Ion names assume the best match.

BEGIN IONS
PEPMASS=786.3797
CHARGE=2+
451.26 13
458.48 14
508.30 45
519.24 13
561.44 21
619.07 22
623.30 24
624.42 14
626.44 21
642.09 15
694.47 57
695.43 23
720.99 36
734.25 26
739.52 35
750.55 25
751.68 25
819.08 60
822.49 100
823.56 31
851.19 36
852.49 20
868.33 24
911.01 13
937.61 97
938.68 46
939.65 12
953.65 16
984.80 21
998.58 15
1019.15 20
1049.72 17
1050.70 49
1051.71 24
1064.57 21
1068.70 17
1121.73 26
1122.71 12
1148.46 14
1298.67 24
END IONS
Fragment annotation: [(508.30, "y4"), (623.30, "y5 +D"), (694.47, "y6 +A"), (822.49, "y7 +K"), (937.61, "y8 +D"), (1050.70, "y9 +I"), (1121.73, "y10 +A"), (561.44, "y10²⁺"), (619.07, "y11²⁺ +D"), (720.99, "y13²⁺ +GF"), (451.26, "b4"), (750.55, "b7 +AID"), (1064.57, "b10 +KAD"), (695.43, "y6+i"), (823.56, "y7+i"), (938.68, "y8+i"), (1051.71, "y9+i"), (1122.71, "y10+i")]
Candidates:
1) MGFDAIDKADVFSR (confidence 99%)
Monoisotopic mass: 1570.7450 Da | Species: Mus musculus | Measured neutral mass: 1570.745 Da

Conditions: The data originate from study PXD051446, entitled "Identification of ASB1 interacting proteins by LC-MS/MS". Sample origin: Mus musculus. Sample details: material: testis; treatment: anti-ASB1 immunoprecipitation; extract: immunoprecipitate, in-gel tryptic digest. Protease: trypsin. Instrument | LTQ Orbitrap Velos. The fragment scans are low resolution (about ±0.5 m/z).